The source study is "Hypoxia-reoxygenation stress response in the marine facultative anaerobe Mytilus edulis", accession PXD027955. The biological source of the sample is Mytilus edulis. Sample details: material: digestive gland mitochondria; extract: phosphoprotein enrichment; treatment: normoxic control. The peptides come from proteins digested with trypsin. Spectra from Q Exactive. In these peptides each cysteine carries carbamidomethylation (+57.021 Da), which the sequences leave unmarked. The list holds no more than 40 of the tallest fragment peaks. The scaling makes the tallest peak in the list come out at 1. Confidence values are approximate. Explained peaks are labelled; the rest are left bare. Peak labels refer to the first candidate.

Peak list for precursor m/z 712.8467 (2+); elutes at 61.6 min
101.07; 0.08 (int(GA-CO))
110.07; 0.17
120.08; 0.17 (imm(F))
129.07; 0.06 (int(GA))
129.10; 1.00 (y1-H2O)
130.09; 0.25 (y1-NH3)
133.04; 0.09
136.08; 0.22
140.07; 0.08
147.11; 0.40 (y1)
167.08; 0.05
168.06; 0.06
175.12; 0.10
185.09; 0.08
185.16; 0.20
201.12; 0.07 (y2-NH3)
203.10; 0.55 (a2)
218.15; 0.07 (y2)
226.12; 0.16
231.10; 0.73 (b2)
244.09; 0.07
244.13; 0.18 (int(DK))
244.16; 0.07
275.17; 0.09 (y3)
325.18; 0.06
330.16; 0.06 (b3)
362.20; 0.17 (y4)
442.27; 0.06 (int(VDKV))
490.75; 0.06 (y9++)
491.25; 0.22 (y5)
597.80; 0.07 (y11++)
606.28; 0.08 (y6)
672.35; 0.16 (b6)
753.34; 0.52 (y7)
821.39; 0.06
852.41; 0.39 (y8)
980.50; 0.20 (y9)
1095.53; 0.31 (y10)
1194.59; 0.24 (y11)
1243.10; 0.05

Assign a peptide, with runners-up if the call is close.
* TEVDKVFDESGAK, probability 99%

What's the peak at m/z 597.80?
Identity of m/z 597.80: y11++ - the last 11 residues (VDKVFDESGAK), charge 2+.

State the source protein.
1-phosphatidylinositol 4,5-bisphosphate phosphodiesterase (MEDL_34141, A0A8S3SHQ6), residues 227 to 239.